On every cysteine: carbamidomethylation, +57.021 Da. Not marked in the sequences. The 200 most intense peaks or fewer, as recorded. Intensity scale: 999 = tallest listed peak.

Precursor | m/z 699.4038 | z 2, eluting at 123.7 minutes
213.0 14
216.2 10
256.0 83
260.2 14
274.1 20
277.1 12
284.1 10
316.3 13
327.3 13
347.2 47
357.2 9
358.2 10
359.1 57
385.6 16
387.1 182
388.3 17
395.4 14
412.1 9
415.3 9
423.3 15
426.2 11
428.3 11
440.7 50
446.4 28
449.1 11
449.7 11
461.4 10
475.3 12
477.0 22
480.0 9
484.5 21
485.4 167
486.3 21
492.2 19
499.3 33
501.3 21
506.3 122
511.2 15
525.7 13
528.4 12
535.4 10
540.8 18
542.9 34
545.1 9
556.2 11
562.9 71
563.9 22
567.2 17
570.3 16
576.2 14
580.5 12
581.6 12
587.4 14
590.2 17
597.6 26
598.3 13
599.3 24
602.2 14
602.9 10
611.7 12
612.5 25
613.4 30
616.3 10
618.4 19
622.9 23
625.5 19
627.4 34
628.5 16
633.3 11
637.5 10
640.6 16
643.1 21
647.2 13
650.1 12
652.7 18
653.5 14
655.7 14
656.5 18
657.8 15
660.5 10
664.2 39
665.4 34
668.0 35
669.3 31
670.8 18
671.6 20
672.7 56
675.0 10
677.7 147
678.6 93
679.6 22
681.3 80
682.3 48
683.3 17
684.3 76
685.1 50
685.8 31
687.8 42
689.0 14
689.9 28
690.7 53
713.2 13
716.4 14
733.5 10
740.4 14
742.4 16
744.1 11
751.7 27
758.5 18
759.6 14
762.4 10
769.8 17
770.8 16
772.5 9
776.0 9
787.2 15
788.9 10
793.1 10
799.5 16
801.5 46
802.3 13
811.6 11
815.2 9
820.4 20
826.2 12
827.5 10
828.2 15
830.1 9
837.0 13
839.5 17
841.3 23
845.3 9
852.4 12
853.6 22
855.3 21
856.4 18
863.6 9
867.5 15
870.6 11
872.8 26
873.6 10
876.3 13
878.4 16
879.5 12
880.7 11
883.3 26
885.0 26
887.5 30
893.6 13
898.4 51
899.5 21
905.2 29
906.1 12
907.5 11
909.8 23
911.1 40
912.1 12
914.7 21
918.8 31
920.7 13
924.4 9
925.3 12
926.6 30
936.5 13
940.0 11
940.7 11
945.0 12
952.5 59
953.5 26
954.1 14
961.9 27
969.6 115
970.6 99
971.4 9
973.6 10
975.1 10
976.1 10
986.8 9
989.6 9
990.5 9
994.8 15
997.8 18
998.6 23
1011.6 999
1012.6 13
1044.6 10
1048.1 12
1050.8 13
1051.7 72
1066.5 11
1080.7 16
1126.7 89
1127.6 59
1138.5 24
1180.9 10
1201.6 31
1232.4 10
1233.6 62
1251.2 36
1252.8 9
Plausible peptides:
#1 (carb)-TEIPINQIVSIK (confidence 0.90)
Elemental formula: C62H108N16O20; Theoretical neutral mass: 1396.7926 Da; Precursor mass error: +0.3 ppm; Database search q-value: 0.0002; Taxon: Bacillus subtilis; Residues whose order the peaks leave open: P4-I5, N6-I8, S10-K12
Peak labels: 1011.6 [y9], 387.1 [b3], 506.3 [y9^2], 256.0 [b2-18], 1051.7 [b9], 562.9 [y10^2], 952.5 [b8], 359.1 [a3], 347.2 [y3], 801.5 [y7], 627.4 [y11^2], 446.4 [y4], 953.5 [b8 isotope], 274.1 [b2], 802.3 [y7 isotope], 1012.6 [y9 isotope]

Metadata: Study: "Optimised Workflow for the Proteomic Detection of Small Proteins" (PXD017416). The sample comes from Bacillus subtilis subsp. subtilis str. 168. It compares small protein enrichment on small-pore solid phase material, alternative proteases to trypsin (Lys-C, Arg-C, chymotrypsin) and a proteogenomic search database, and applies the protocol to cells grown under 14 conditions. Experimental condition: strain: 168 trp+; material: cells; extract: Lys-C digest; method: LTQ Orbitrap Elite, CID. Protease: trypsin. MS/MS fragmentation: CID. Fragment masses are of low resolution, good to about 0.5 m/z.